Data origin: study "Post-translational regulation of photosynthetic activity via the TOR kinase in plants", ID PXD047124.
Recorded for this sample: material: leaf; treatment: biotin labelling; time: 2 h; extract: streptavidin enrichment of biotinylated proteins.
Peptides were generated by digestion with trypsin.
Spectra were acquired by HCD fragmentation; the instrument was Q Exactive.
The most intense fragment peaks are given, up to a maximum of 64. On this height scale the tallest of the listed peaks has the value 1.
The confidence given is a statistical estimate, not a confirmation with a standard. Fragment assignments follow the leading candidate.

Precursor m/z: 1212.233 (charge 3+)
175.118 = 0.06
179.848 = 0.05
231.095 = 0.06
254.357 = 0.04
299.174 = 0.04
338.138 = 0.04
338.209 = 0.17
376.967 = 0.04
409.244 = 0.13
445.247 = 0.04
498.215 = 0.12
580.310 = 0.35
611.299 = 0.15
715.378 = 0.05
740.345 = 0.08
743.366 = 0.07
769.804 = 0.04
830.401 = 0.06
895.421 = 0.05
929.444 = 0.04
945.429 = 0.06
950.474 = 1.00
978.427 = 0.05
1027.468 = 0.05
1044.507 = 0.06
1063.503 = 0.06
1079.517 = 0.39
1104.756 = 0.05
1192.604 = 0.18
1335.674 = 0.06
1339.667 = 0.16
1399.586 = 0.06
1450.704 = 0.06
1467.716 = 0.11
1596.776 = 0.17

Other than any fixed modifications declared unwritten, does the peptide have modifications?
Reportable modification: yes; cyclisation to pyroglutamate on the N-terminus and carbamidomethylation on C29.

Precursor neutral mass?
Applying (m/z − 1.00728) × 3 yields 3633.677 Da.

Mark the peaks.
175.118 -> y_1+; 498.215 -> y_3+; 611.299 -> y_4+; 740.345 -> y_5+; 950.474 -> y_7+; 1079.517 -> y_8+; 1192.604 -> y_9+; 1339.667 -> y_10+; 1467.716 -> y_11+; 1596.776 -> y_12+; 338.209 -> b_3+; 409.244 -> b_4+; 580.310 -> b_6+; 743.366 -> b_7+; 830.401 -> b_8+; 945.429 -> b_9+; 1044.507 -> b_10+; 1450.704 -> y_11-NH3+; 1027.468 -> b_10-NH3+; 715.378 -> a_7+

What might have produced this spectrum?
[Gln->pyro-Glu]-QLLANGYSDVSEESTFTNVEQFLEPLELC[Carbamidomethyl]YR
Est. probability: 0.99
Not ruled out: none

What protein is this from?
Phosphoenolpyruvate carboxylase (LOC107825450, A0A1S4D398, Nicotiana tabacum), residues 384 to 414.

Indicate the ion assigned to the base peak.
Ion: y_7+. m/z: 950.474. Corresponds to the last 7 residues (PLELCYR), charge 1+.

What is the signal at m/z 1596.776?
The peak at m/z 1596.776 belongs to y_12+, i.e. the last 12 residues (EQFLEPLELCYR), charge 1+.